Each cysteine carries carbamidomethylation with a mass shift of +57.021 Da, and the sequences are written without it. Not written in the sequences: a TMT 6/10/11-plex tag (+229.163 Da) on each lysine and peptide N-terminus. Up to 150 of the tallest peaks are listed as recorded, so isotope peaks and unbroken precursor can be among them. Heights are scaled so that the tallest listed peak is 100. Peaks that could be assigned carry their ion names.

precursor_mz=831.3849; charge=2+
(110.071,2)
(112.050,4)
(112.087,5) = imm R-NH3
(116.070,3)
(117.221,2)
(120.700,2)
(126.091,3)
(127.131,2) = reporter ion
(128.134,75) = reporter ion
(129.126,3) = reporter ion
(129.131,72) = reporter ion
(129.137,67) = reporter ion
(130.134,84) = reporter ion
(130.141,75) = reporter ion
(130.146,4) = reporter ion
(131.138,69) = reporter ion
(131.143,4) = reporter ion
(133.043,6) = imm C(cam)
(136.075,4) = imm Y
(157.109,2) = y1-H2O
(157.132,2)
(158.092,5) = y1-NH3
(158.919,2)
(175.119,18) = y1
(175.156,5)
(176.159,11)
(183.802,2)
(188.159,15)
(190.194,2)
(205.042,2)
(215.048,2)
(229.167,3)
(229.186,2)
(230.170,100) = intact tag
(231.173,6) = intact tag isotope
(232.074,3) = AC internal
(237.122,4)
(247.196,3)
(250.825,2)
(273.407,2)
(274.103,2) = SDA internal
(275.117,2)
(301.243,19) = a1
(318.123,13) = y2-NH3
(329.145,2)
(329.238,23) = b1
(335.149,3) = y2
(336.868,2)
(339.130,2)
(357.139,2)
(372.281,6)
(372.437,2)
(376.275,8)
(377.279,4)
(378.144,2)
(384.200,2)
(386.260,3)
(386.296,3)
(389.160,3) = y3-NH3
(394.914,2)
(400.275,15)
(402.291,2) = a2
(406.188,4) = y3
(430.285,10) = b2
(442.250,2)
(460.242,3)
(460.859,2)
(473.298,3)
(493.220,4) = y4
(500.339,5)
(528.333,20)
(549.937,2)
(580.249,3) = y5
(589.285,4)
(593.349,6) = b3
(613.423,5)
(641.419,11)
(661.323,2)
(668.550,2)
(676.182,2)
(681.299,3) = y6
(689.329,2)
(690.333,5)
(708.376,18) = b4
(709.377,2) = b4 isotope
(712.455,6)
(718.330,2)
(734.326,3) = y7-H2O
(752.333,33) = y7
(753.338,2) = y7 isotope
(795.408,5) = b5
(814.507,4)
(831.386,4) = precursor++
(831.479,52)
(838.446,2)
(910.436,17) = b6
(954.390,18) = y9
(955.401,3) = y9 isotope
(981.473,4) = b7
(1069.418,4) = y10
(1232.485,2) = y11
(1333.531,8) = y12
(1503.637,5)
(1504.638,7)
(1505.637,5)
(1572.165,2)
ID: VTYDSDATSSACR
Chance of being right: 0.99
PTMs: only the fixed ones; Precursor error: -0.8 ppm; Share of listed intensity explained: 74%; Cleavages seen: 12 of 12; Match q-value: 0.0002; Protein's organism: Homo sapiens; Precursor neutral mass: 1660.755 Da

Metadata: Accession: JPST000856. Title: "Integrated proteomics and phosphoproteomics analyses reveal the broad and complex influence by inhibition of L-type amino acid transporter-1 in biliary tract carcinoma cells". The analysed material came from Homo sapiens. Four biliary tract cancer cell lines were treated with the LAT1-specific inhibitor JPH203 to examine changes in protein expression and phosphorylation signalling. Treated and control samples of each cell line were labelled with tandem mass tags and analysed as whole proteome and as IMAC-enriched phosphoproteome, each labelled set split into several fractions. The sample: strain: KKU-213; material: biliary tract cancer cells; extract: whole proteome. The proteins underwent trypsin digestion. Spectrometer: Q Exactive.